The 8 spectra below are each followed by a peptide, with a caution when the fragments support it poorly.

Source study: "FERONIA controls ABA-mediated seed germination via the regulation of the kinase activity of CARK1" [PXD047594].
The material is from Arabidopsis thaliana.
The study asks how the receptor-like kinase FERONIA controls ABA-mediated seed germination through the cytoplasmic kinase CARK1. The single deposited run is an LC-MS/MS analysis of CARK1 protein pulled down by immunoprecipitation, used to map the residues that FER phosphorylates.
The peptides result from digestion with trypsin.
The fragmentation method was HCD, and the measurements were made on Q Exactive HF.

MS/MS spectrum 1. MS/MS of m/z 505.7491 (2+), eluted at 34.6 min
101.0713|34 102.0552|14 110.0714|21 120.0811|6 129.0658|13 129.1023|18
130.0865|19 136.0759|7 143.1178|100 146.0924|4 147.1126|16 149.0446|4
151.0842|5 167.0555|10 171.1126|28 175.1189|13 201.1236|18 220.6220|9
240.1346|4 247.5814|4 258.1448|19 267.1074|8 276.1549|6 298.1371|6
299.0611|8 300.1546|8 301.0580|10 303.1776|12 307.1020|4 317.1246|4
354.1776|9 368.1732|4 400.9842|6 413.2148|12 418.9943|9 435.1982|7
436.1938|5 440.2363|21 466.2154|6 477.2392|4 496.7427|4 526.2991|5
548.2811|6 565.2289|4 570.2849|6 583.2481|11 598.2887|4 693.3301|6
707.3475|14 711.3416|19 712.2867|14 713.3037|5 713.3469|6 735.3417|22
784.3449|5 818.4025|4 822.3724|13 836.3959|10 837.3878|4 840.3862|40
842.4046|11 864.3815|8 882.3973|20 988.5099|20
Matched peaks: no assignments
Peptide: unassigned

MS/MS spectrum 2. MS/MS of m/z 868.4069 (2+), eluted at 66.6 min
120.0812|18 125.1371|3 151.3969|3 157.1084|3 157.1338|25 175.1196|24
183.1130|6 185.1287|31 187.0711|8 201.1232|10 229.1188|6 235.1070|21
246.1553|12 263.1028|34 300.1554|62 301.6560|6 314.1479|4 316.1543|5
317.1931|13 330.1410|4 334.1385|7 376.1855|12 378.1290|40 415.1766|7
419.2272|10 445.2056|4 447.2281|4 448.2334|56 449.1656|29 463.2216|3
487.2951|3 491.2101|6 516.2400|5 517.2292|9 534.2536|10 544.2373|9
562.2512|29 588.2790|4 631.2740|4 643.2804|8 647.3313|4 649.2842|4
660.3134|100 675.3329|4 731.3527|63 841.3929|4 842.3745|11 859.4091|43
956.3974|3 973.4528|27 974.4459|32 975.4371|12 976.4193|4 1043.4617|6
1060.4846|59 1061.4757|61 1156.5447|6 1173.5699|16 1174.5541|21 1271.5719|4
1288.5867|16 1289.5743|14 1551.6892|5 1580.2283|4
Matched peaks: y1 +R at 175.1196 | y2 +A at 246.1553 | y3 +A at 317.1931 | y4 +M at 448.2334 | y6 +PD at 660.3134 | y7 +A at 731.3527 | y8 +Q at 859.4091 | y9 +N at 973.4528 | y10 +S at 1060.4846 | y11 +L at 1173.5699 | y12 +D at 1288.5867 | b2 +IA at 185.1287 | b3 +D at 300.1554 | b4 +F at 447.2281 | b5 +D at 562.2512 | b6 +L at 675.3329 | y1-18 at 157.1084 | y6-17 at 643.2804 | y8-18 at 841.3929 | y10-17 at 1043.4617 | y11-17 at 1156.5447 | y12-17 at 1271.5719 | b5-18 at 544.2373 | a2 at 157.1338 | a4 at 419.2272 | a5 at 534.2536 | internal LS-18 at 183.1130 | internal AD at 187.0711 | internal LS at 201.1232 | internal DL at 229.1188 | internal DF-28 at 235.1070 | internal DF at 263.1028 | internal NQA at 314.1479 | internal SNQ at 330.1410 | internal ADF at 334.1385 | internal FDL at 376.1855 | internal DFD at 378.1290 | internal ADFD at 449.1656 | internal FDLS at 463.2216 | internal DFDL at 491.2101 | imm F at 120.0812
Peptide: IADFDLSNQAPDMAAR picked at isotope +1, 0.55; else IADFDLSN(deam)QAPDMAAR, 0.35

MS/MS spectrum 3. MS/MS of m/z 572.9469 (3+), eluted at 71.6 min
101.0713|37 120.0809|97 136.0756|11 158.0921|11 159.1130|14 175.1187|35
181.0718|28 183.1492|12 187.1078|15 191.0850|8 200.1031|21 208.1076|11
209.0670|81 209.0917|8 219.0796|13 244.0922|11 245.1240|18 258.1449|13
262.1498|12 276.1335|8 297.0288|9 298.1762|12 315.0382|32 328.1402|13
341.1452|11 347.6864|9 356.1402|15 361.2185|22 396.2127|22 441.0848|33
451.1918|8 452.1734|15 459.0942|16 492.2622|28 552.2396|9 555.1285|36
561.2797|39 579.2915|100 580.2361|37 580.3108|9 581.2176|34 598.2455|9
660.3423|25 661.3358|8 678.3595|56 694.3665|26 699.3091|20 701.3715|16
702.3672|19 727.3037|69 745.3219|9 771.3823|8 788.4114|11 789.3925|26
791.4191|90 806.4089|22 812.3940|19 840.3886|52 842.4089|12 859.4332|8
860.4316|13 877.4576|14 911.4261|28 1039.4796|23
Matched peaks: no assignments
Peptide: not identified

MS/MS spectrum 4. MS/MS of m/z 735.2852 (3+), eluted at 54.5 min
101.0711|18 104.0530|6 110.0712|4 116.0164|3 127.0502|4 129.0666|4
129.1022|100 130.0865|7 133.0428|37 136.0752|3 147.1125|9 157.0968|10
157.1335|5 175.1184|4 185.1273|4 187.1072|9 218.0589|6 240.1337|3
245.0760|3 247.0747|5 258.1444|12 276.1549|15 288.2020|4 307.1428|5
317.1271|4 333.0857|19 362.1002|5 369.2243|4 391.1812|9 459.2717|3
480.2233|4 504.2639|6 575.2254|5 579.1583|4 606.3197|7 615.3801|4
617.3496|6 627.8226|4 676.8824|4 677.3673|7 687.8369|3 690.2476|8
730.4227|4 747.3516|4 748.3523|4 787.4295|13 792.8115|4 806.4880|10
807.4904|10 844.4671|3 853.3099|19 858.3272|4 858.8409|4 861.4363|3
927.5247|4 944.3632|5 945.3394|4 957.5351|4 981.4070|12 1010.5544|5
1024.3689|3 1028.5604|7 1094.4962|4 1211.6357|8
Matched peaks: y1 +K at 147.1125 | y2 +C(cam) at 307.1428 | y5 +D(-h2o)GN at 575.2254 | y6 +D at 690.2476 | y7 +Y at 853.3099 | y8 +K at 981.4070 | y9 +I at 1094.4962 | y13(2+) at 792.8115 | y14(2+) +M at 858.3272 | y16(2+) +GD at 944.3632 | y17(2+) +C(cam) at 1024.3689 | b2 +GV at 157.0968 | b3 +C(cam) at 317.1271 | y1-17 at 130.0865 | a2 at 129.1022 | internal C(cam)GD at 333.0857 | internal DMD at 362.1002 | imm M at 104.0530 | imm C(cam) at 133.0428 | imm Y at 136.0752
Peptide: GVC(cam)GDMDMDEIKYDD(-h2o)GNC(cam)K, 0.80; else GVC(cam)GDMDMDEIKYD(-h2o)DGNC(cam)K, 0.05

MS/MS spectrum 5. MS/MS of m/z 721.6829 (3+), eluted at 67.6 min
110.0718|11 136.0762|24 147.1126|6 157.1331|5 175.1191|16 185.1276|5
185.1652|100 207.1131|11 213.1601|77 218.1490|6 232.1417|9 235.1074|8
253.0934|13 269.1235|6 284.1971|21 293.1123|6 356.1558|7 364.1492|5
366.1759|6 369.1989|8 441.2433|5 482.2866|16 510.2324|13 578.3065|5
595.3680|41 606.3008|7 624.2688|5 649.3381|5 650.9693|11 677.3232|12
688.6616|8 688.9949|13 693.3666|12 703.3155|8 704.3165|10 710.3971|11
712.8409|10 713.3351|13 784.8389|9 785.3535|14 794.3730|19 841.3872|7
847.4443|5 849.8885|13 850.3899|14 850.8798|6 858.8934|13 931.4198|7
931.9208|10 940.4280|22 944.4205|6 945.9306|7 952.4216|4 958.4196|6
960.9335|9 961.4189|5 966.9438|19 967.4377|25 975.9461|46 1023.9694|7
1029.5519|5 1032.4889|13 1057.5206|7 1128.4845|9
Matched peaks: no assignments
Peptide: unassigned

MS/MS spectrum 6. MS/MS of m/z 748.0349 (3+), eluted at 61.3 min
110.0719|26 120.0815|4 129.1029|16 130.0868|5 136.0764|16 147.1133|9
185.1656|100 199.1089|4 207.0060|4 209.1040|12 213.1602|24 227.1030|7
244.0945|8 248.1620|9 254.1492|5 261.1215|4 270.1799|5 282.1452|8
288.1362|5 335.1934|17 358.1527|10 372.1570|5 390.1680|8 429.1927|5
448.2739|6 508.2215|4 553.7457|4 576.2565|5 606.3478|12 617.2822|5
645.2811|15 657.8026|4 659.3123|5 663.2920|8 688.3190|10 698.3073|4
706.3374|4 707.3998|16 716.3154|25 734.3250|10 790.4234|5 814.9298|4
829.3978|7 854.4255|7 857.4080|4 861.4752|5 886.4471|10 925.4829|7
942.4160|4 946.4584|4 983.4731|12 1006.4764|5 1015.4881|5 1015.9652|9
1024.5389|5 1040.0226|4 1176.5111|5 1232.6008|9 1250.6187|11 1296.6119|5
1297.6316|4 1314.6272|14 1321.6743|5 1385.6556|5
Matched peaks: y1 +K at 147.1133 | y2 +T at 248.1620 | y3 +S at 335.1934 | y4 +L at 448.2739 | y6 +GT at 606.3478 | y7 +T at 707.3998 | y8 +M(ox) at 854.4255 | y9 +A at 925.4829 | y12 +PEY at 1314.6272 | y13 +A at 1385.6556 | y19(2+) at 1015.4881 | b2 +VL at 213.1602 | b3 +G at 270.1799 | b12(2+) at 659.3123 | y1-18 at 129.1029 | y1-17 at 130.0868 | y9-64 at 861.4752 | y10-64 at 1024.5389 | y12-18 at 1296.6119 | y13-64 at 1321.6743 | y19-64(2+) at 983.4731 | y19-18(2+) at 1006.4764 | a2 at 185.1656 | internal PE-28 at 199.1089 | internal HA at 209.1040 | internal PE at 227.1030 | internal LGT(-h2o) at 254.1492 | internal GT(-h2o)F at 288.1362 | internal GYH at 358.1527 | internal PEY-18 at 372.1570 | internal PEY at 390.1680 | imm H at 110.0719 | imm F at 120.0815 | imm Y at 136.0764
Peptide: VLGT(-h2o)FGYHAPEYAM(ox)TGTLSTK, 0.80

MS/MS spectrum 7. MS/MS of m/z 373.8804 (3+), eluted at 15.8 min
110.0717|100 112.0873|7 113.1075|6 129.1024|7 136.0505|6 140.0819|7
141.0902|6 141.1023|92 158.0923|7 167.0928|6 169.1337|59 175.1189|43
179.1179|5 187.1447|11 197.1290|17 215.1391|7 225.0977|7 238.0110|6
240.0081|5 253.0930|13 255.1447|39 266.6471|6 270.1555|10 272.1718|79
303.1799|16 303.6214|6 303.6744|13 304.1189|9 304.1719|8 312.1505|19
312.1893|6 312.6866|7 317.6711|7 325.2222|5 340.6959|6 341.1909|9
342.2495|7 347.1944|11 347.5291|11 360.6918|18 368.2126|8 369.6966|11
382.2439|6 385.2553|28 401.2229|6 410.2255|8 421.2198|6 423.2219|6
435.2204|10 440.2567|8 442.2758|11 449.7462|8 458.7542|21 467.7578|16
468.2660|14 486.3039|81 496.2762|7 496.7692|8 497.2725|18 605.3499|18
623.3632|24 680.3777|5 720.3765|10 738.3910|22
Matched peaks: y1 +R at 175.1189 | y2 +P at 272.1718 | y3 +L at 385.2553 | y4 +T at 486.3039 | y5 +H at 623.3632 | y5(2+) at 312.1893 | y6 +D at 738.3910 | y6(2+) at 369.6966 | y8(2+) +PV at 467.7578 | b3 +K(cam)PV at 382.2439 | b4 +D at 497.2725 | b5(2+) +H at 317.6711 | y1-17 at 158.0923 | y2-17 at 255.1447 | y5-18 at 605.3499 | y5-18(2+) at 303.1799 | y5-17(2+) at 303.6744 | y6-18 at 720.3765 | y6-18(2+) at 360.6918 | y7-18(2+) at 410.2255 | y8-18(2+) at 458.7542 | internal PV-28 at 169.1337 | internal TL-28 at 187.1447 | internal PV at 197.1290 | internal TL at 215.1391 | internal DH-28 at 225.0977 | internal DH at 253.0930 | imm H at 110.0717 | imm R-17 at 112.0873
Peptide: K(cam)PVDHTLPR, 0.45; else (cam)-KPVDHTLPR, 0.30

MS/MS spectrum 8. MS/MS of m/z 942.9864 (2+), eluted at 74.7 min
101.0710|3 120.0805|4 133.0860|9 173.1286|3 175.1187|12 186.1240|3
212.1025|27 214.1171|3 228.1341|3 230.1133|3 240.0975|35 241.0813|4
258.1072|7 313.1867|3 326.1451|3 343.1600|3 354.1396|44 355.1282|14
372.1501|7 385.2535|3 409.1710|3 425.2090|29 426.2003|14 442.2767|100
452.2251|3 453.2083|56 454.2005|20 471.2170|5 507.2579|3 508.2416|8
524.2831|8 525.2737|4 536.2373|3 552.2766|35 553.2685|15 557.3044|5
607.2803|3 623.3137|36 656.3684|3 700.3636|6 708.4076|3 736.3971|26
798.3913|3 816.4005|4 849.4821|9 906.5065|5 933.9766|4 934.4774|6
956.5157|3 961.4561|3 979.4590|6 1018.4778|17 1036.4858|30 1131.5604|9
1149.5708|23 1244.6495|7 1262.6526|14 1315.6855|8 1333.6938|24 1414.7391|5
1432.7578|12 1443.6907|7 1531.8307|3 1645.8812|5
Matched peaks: no assignments
Peptide: no confident match